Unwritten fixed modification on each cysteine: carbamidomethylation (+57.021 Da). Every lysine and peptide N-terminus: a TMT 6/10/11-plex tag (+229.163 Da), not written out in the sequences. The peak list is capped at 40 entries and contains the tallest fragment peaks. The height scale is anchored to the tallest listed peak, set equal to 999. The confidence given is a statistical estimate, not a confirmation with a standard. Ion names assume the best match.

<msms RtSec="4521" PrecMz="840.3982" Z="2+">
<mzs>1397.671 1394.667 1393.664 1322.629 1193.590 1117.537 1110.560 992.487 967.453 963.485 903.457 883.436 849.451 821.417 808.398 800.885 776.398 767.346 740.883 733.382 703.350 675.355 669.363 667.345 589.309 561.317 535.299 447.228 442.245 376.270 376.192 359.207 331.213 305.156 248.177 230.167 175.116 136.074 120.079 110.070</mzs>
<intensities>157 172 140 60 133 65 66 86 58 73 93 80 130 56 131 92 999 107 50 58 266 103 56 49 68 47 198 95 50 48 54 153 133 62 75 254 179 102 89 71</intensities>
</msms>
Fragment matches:
y1	175.116
y5	669.363
b1	359.207
b4	767.346
y2-17	305.156
a1	331.213
imm. F	120.079
imm. Y	136.074
Sequences that fit:
  EM[Oxidation]FNPM[Oxidation]YALFR, 0.90
Modified residues: oxidation on M2 and oxidation on M6
Molecular formula: C74[13C]4H115N16[15N]O20S2
Mass error: -13.8 ppm
Explained intensity: 18%
Bond coverage: 4 of 10
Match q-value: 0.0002
From protein: E3 ubiquitin-protein ligase HUWE1 (Huwe1, Q7TMY8)
Species: Mus musculus

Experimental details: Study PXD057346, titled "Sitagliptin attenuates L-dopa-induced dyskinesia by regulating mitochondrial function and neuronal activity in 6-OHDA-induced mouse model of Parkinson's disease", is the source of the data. Origin (species): Mus musculus. Sample details: run type: fraction series; material: striatum; mixed conditions: vehicle + L-dopa and sitagliptin + L-dopa; fraction: fraction 05. The peptides come from proteins digested with trypsin. Spectra from Orbitrap Exploris 240, fragmentation method HCD.